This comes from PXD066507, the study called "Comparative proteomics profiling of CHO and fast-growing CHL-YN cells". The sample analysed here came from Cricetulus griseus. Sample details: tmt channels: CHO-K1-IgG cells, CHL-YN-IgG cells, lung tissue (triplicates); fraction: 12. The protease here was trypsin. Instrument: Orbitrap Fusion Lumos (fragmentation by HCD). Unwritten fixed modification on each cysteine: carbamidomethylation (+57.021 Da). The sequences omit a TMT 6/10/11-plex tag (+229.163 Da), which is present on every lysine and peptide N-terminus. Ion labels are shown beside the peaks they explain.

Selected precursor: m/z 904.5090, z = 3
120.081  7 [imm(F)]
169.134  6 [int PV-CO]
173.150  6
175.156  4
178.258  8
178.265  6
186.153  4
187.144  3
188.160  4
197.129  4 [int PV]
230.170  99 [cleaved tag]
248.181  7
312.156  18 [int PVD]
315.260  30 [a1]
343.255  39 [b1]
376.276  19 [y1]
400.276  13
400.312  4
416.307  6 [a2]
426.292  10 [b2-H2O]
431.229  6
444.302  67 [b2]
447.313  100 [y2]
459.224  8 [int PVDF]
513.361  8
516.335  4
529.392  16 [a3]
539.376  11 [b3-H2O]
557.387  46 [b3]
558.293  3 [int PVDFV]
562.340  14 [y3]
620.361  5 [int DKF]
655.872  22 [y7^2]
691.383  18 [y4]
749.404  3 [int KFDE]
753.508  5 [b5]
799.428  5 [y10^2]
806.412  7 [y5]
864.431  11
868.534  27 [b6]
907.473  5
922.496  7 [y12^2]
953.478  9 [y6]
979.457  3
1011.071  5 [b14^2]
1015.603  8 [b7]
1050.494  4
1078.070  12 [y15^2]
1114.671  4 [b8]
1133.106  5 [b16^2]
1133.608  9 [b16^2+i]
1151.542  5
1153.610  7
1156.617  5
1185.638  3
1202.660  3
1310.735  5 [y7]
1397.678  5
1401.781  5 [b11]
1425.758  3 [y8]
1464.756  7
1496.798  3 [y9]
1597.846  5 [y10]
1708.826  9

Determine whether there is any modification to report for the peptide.
Yes, report deamidation on N16.

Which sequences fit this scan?
#1 ITLPVDFVTADKFDEN(+0.98)AK: 0.99

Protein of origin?
Phosphoglycerate kinase 1 (PGK1, P50310), residues 280 to 297 (other genes whose proteins hold it: 3).